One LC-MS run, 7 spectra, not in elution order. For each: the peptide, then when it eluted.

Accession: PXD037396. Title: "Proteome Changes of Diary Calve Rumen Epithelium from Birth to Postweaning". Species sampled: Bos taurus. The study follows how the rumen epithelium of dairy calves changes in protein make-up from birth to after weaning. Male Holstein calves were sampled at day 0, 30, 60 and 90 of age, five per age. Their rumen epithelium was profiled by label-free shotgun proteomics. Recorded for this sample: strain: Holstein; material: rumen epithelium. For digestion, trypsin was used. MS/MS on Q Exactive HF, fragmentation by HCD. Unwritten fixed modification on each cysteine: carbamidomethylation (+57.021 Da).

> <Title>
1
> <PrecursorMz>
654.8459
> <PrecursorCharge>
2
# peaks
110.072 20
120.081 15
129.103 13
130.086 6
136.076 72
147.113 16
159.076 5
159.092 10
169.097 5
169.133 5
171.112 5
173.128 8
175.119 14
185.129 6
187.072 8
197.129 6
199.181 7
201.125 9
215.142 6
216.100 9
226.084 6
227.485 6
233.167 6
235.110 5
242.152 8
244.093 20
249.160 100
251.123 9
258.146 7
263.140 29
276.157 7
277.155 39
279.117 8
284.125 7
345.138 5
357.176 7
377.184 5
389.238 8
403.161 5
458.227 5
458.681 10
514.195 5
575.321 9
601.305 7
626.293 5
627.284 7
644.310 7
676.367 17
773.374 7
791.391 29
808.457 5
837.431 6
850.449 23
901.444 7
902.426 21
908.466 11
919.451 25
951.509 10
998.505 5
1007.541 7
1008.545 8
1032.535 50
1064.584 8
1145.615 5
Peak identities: 147.11 [y1 +K] | 276.16 [y2 +E] | 389.24 [y3 +L] | 575.32 [y4 +W] | 676.37 [y5 +T] | 791.39 [y6 +D] | 919.45 [y7 +Q] | 1032.54 [y8 +L] | 1145.62 [y9 +L] | 277.16 [b2 +YL] | 129.10 [y1-H2O] | 130.09 [y1-NH3] | 258.15 [y2-H2O] | 773.37 [y6-H2O] | 901.44 [y7-H2O] | 249.16 [a2] | 244.09 [int. QD] | 345.14 [int. QDT] | 357.18 [int. LQD] | 403.16 [int. DTW] | 458.23 [int. LQDT] | 136.08 [immonium Y] | 159.09 [immonium W]
Call: YLLQDTWLEK - 99%
tR = 48.5 min

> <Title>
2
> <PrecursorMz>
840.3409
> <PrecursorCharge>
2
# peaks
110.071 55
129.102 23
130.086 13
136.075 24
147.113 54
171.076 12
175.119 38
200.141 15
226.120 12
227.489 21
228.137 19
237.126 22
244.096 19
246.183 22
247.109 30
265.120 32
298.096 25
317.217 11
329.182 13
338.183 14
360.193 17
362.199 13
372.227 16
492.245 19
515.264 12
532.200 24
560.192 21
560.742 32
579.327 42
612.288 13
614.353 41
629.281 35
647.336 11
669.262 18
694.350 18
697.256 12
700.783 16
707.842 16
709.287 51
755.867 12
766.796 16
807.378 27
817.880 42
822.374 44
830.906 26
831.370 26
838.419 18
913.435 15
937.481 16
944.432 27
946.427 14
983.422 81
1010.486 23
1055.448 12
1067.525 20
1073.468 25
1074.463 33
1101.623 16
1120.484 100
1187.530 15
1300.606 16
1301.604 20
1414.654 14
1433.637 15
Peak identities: 175.12 [y1 +R] | 579.33 [y5] | 694.35 [y6 +D] | 983.42 [y8 +CE] | 1120.48 [y9 +H] | 560.74 [y9^2] | 629.28 [y10^2 +H] | 709.29 [y11^2 +C] | 766.80 [y12^2 +D] | 560.19 [b4] | 697.26 [b5 +H] | 700.78 [y11-NH3^2] | 532.20 [a4] | 110.07 [immonium H]
Call: FDCHHCEDSLFGR - 99%
tR = 24.4 min

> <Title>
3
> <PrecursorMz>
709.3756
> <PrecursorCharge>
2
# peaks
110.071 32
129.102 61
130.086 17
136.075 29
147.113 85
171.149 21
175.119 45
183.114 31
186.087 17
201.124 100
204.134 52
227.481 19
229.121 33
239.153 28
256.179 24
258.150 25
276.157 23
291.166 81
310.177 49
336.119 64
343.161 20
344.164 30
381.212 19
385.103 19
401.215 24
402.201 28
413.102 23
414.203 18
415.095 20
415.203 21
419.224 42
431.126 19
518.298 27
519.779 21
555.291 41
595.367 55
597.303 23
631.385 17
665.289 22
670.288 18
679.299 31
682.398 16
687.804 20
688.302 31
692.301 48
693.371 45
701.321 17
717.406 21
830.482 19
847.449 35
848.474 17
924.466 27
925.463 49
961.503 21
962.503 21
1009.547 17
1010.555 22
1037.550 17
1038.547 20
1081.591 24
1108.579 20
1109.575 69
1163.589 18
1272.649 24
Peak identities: 147.11 [y1 +K] | 310.18 [y2 +Y] | 381.21 [y3 +A] | 256.18 [b2 +VR] | 555.29 [b5 +PSD] | 924.47 [b9] | 1037.55 [b10 +I] | 1108.58 [b11 +A] | 129.10 [y1-H2O] | 130.09 [y1-NH3] | 239.15 [b2-NH3] | 1009.55 [a10] | 136.08 [immonium Y] | 1038.55 [b10+i]
Call: VRPSDGPSQIAYK - 99%
tR = 15.2 min

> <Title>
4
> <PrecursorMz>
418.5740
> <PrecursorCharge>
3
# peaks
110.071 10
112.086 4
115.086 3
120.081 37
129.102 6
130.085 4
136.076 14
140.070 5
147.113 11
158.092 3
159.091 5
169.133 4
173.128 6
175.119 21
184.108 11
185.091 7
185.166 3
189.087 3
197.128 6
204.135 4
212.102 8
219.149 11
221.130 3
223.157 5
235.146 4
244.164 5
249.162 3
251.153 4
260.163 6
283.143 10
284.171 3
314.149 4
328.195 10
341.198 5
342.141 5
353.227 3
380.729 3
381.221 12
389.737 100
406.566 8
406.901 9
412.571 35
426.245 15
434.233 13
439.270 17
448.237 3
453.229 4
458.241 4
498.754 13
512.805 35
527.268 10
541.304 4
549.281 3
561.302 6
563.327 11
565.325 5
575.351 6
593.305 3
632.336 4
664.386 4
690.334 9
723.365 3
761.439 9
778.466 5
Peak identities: 175.12 [y1 +R] | 426.25 [y4 +PGP] | 778.47 [y7 +PVR] | 389.74 [y7^2] | 439.27 [y8^2 +V] | 512.81 [y9^2 +F] | 563.33 [y10^2 +T] | 158.09 [y1-NH3] | 565.33 [y5-NH3] | 664.39 [y6-NH3] | 761.44 [y7-NH3] | 381.22 [y7-NH3^2] | 212.10 [b2-H2O] | 458.24 [b4-H2O] | 412.57 [prec-H2O^3] | 169.13 [int. VP-CO] | 197.13 [int. VP] | 353.23 [int. PVR] | 112.09 [immonium R-NH3] | 120.08 [immonium F]
Call: QTFVPVRPGPR - 99%
tR = 20.3 min

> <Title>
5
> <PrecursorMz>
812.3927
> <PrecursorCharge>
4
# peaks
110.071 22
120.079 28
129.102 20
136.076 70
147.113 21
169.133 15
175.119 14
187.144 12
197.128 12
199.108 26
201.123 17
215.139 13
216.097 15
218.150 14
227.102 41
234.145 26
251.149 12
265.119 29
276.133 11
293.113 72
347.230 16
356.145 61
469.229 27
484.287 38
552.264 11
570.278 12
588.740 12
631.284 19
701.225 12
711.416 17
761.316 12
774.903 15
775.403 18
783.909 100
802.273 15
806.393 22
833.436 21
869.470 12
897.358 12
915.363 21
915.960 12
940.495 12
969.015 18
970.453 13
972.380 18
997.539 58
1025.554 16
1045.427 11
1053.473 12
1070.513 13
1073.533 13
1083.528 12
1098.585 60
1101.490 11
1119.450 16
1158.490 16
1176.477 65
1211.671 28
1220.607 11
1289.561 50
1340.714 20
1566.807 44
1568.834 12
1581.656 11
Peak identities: 147.11 [y1 +K] | 234.15 [y2 +S] | 347.23 [y3 +L] | 484.29 [y4 +H] | 711.42 [y6 +NI] | 997.54 [y9 +GQT] | 1098.59 [y10 +T] | 1211.67 [y11 +L] | 1340.71 [y12 +E] | 1566.81 [y14 +PE] | 783.91 [y14^2] | 833.44 [y15^2 +V] | 701.23 [b6] | 802.27 [b7 +T] | 915.36 [b8 +I] | 972.38 [b9 +G] | 1119.45 [b10 +F] | 1176.48 [b11 +G] | 588.74 [b11^2] | 1289.56 [b12 +I] | 1581.66 [b14 +YE] | 129.10 [y1-H2O] | 774.90 [y14-H2O^2] | 775.40 [y14-NH3^2] | 897.36 [b8-H2O] | 1158.49 [b11-H2O] | 169.13 [int. VP-CO] | 187.14 [int. TI-CO] | 197.13 [int. VP] | 199.11 [int. PE-CO] | 201.12 [int. LS] | 215.14 [int. TI] | 216.10 [int. TN] | 227.10 [int. PE] | 251.15 [int. IH] | 265.12 [int. YE-CO] | 293.11 [int. YE] | 356.15 [int. PEE] | 469.23 [int. PEEL] | 570.28 [int. PEELT] | 110.07 [immonium H] | 120.08 [immonium F] | 136.08 [immonium Y]
Call: MGEDMHTIGFGIYEVPEELTGQTNIHLSK - 99%
tR = 53.1 min

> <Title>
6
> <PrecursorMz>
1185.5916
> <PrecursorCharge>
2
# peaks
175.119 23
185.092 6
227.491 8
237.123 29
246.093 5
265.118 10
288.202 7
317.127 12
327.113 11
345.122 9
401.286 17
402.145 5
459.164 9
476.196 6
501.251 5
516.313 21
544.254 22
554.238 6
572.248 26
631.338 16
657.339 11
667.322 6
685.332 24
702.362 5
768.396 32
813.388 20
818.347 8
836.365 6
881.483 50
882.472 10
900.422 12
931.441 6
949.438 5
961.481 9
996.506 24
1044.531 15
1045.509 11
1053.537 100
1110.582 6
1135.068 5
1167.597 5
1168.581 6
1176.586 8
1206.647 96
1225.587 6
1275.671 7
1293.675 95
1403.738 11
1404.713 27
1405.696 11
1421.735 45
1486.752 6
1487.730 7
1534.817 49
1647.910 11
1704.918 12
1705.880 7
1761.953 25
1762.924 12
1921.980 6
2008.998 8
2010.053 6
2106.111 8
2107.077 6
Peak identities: 175.12 [y1 +R] | 288.20 [y2 +L] | 401.29 [y3 +I] | 516.31 [y4 +D] | 631.34 [y5 +D] | 768.40 [y6 +H] | 881.48 [y7 +L] | 996.51 [y8 +D] | 1206.65 [y10 +PI] | 1293.68 [y11 +S] | 1421.74 [y12 +Q] | 1534.82 [y13 +L] | 1647.91 [y14 +L] | 1704.92 [y15 +G] | 1761.95 [y16 +G] | 1921.98 [y17 +C] | 961.48 [y17^2] | 2009.00 [y18 +S] | 1053.54 [y19^2 +P] | 1135.07 [y20^2 +Y] | 265.12 [b2 +TY] | 836.37 [b8] | 949.44 [b9 +L] | 1275.67 [y11-H2O] | 1403.74 [y12-H2O] | 1404.71 [y12-NH3] | 702.36 [y12-H2O^2] | 1044.53 [y19-H2O^2] | 818.35 [b8-H2O] | 931.44 [b9-H2O] | 237.12 [a2] | 1176.59 [prec-H2O^2] | 185.09 [int. PS] | 327.11 [int. PSC-H2O] | 345.12 [int. PSC] | 402.15 [int. PSCG] | 459.16 [int. PSCGG] | 572.25 [int. PSCGGL]
Call: TYPSCGGLLQSPIDLHDDILR - 99%
tR = 51.9 min

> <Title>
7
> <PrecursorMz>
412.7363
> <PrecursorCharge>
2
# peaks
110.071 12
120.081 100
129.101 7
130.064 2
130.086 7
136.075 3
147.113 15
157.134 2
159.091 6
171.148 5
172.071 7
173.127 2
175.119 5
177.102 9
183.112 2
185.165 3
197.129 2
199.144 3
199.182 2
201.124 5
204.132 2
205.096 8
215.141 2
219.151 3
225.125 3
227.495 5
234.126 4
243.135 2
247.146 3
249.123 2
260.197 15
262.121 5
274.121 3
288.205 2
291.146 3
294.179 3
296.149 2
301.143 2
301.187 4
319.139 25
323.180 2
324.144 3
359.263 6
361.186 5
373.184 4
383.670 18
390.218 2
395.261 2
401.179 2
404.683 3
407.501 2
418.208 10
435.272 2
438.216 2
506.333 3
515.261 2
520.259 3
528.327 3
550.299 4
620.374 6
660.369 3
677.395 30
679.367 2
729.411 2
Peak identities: 147.11 [y1 +K] | 260.20 [y2 +L] | 359.26 [y3 +V] | 506.33 [y4 +F] | 620.37 [y5 +N] | 677.40 [y6 +G] | 205.10 [b2 +FG] | 319.14 [b3 +N] | 129.10 [y1-H2O] | 130.09 [y1-NH3] | 660.37 [y6-NH3] | 177.10 [a2] | 291.15 [a3] | 172.07 [int. GN] | 361.19 [int. NFV] | 418.21 [int. GNFV] | 120.08 [immonium F]
Call: FGNFVLK - 99%
tR = 35.6 min